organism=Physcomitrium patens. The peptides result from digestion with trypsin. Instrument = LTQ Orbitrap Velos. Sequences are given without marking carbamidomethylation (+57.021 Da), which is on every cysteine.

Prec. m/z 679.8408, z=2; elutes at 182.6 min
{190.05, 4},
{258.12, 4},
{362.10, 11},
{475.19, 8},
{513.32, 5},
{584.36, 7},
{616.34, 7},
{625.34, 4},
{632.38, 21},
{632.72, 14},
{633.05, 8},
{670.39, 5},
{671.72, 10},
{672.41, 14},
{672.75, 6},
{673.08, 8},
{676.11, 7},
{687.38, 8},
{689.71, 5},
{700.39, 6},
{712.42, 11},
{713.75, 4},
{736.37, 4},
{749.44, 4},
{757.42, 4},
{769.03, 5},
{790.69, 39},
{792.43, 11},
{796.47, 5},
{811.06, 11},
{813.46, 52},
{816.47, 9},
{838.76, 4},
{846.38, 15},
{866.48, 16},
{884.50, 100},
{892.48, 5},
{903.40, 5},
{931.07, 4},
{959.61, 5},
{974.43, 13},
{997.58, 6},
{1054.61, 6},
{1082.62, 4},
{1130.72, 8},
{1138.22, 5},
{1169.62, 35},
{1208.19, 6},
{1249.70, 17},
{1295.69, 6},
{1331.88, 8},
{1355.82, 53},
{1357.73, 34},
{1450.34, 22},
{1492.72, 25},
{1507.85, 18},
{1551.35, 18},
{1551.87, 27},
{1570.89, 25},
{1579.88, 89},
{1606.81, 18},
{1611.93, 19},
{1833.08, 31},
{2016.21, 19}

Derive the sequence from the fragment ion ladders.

The precursor at m/z 679.8408, charge 2+, has a neutral mass of 1357.667 Da.

y-ion series, C-terminus onward, starting at 19.018 (water plus a proton):
y? 513.32: +494.30 = residues not identified by this step
y? 584.36: +71.04 = A
y? 712.42: +128.06 = Q
y? 813.46: +101.04 = T
y? 884.50: +71.04 = A
y? 997.58: +113.08 = L/I
y? 1054.61: +57.03 = G
y? 1169.62: +115.01 = D
Going from the last y ion to the whole peptide (MH+): 189.05 = M(+15.99) with the terminal +42.01

b fragments, read from the N-terminus, starting with one proton (1.007):
b1 190.05: +189.04 = M(+15.99) with the terminal +42.01
b3 362.10: +172.05 = perhaps D + G (order unknown)
b4 475.19: +113.09 = L/I
b? 903.40: +428.21 = residues not identified by this step
b? 974.43: +71.03 = A
Subtract the last b ion from the whole peptide (MH+, less water): 366.23 = residues not identified by this step

Between the cleavages of b 903.40 and y 513.32, by the precursor mass: 57.04 = G

From these steps alone: [Acetyl]-M[Oxidation]DGLATQAGA[366.23 Da]. Leu and Ile weigh the same, so both are written L.

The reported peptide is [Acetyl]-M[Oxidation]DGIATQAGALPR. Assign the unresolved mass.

Gap 366.23 -> LPR (366.238)
Its calculated mass is 1357.666 Da, and the precursor gives 1357.667.

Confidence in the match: 0.99
Assigned peaks:
y9	884.50
y8	813.46
y12	1169.62
y9-H2O	866.48
b10	974.43
b3	362.10
y7	712.42
b4	475.19
y6	584.36
y10	997.58
y11	1054.61
y5	513.32
b9	903.40
b1	190.05